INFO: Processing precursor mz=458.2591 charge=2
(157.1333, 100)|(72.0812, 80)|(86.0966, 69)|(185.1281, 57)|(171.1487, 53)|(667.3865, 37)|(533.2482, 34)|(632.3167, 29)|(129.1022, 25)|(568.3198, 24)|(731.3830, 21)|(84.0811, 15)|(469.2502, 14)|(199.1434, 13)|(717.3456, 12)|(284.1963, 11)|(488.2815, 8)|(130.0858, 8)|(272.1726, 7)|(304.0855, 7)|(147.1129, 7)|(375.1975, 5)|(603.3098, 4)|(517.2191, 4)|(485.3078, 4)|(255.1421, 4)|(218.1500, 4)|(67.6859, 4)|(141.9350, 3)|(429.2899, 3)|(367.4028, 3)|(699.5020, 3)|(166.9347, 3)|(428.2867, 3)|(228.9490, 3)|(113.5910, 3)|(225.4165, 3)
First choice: AIVVNM(ox)PR (0.95)
Mods: oxidation on M6
Precursor mass error: +3.1 ppm
Intensity explained: 71%
Order not fixed by the main ion series: A1-I2, N5-M6, P7-R8
Fragment assignments: {"72.0812": "immonium V", "86.0966": "immonium L/I", "157.1333": "a2", "185.1281": "b2", "255.1421": "y2-NH3", "272.1726": "y2", "284.1963": "b3", "469.2502": "y4-CH4SO", "533.2482": "y4", "568.3198": "y5-CH4SO", "632.3167": "y5", "667.3865": "y6-CH4SO", "731.3830": "y6"}
Apparently also in the isolation window: VVNDLAER (2+, m/z 458.25): b2 199.1434, y3 375.1975, y4 488.2815, y5 603.3098, y6 717.3456

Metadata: Organism(s): Maribacter sp. MAR_2009_72. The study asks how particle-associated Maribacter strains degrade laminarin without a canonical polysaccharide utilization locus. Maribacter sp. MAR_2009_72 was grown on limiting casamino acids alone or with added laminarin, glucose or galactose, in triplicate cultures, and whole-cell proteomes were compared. The sample: strain: MAR_2009_72 (DSM 29384); material: cells; medium: HaHa_100V with 0.3 g/L casamino acids; treatment: galactose; dose: 2 g/L; time: harvest at OD600 0.25. Protein cleavage by trypsin. The fragmentation method was HCD, and the measurements were made on Q Exactive HF.